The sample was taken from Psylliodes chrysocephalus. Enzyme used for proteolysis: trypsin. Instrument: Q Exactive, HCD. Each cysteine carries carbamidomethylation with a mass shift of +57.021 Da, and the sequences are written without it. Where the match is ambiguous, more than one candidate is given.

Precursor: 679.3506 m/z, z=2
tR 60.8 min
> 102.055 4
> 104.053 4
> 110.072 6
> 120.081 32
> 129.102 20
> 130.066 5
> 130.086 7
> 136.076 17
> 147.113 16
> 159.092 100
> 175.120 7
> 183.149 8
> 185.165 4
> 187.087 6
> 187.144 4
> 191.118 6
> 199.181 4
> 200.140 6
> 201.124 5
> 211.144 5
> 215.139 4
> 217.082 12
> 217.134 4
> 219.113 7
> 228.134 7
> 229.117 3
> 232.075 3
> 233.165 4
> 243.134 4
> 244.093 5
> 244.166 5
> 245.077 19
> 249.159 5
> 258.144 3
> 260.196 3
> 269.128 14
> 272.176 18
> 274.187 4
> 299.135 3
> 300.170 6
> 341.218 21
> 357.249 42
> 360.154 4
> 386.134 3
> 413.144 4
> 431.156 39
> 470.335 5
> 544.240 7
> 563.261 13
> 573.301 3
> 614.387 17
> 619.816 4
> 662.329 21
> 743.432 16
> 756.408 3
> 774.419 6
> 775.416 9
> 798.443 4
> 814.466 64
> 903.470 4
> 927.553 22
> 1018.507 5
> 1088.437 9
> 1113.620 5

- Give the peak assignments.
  {"147.113": "y1 +K", "260.196": "y2 +I", "357.249": "y3 +P", "470.335": "y4 +L", "614.387": "y6 +GS", "743.432": "y7 +E", "814.466": "y8 +A", "927.553": "y9 +I", "1113.620": "y10 +W", "245.077": "b2 +DE", "431.156": "b3 +W", "544.240": "b4 +I", "129.102": "y1-H2O", "130.086": "y1-NH3", "413.144": "b3-H2O", "217.082": "a2", "183.149": "int LP-CO", "201.124": "int SL", "211.144": "int LP", "258.144": "int GSL", "272.176": "int WI-CO", "300.170": "int WI", "102.055": "imm E", "159.092": "imm W"}

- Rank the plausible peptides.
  {"DEWIAEGSLPIK": "99%"}

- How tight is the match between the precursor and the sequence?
  With a calculated m/z of 679.3535, the error comes to -4.3 ppm.

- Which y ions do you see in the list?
  y1, y2, y3, y4, y6, y7, y8, y9 and y10.

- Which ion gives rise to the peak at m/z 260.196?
  The peak at m/z 260.196 is y2: the last 2 residues (IK), charge 1+.